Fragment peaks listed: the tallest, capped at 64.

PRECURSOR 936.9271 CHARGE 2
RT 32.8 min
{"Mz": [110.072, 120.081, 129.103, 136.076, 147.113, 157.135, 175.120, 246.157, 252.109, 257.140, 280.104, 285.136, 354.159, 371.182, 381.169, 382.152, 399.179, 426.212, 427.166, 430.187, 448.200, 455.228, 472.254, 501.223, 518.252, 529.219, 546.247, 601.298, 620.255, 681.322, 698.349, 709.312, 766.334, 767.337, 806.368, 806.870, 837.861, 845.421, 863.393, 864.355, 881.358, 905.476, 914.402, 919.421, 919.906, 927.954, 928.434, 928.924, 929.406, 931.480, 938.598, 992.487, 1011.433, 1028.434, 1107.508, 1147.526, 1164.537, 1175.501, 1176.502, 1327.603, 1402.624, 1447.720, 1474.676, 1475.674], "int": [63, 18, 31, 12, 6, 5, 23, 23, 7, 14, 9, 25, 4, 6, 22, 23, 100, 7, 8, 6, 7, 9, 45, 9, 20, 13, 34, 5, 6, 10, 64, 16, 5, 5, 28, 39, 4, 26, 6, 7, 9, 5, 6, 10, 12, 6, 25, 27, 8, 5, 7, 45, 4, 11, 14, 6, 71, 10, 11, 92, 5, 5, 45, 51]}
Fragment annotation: b3 = 399.179, y11 = 1327.603, y10 = 1164.537, y6 = 698.349, immonium H = 110.072, y12 isotope = 1475.674, y4 = 472.254, y8 = 992.487, y12 = 1474.676, y13++ isotope = 806.870, b4 = 546.247, y13++ = 806.368, y7 = 845.421, int(HF) = 285.136, y1 = 175.120, b3-NH3 = 382.152, y2 = 246.157, b3-H2O = 381.169, a4 = 518.252, immonium F = 120.081, b5 = 709.312, y9 = 1107.508, int(HF-CO) = 257.140, b4-NH3 = 529.219, immonium Y = 136.076, b8 = 1028.434, b9 isotope = 1176.502, b9 = 1175.501, y6-NH3 = 681.322, y4-NH3 = 455.228, b7 = 881.358, int(NH) = 252.109, int(HFY) = 448.200, a3 = 371.182, y14++ = 863.393, y5 = 601.298, b6 = 766.334
Candidate: FNHFYGDFFPEPEAR [firm]
Modifications: none | Molecular formula: C90H113N21O24 | Mass error: +6.9 ppm | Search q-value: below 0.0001 | Order taken from the database: P12-E13

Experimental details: The study covers Nitratidesulfovibrio vulgaris str. Hildenborough and Methanococcus maripaludis S2. Sample details: material: whole cells; medium: CCMA medium, anaerobic, 37 °C; time: stationary phase. Enzyme used for proteolysis: trypsin. Spectra were acquired by HCD fragmentation; the instrument was Orbitrap Exploris 480.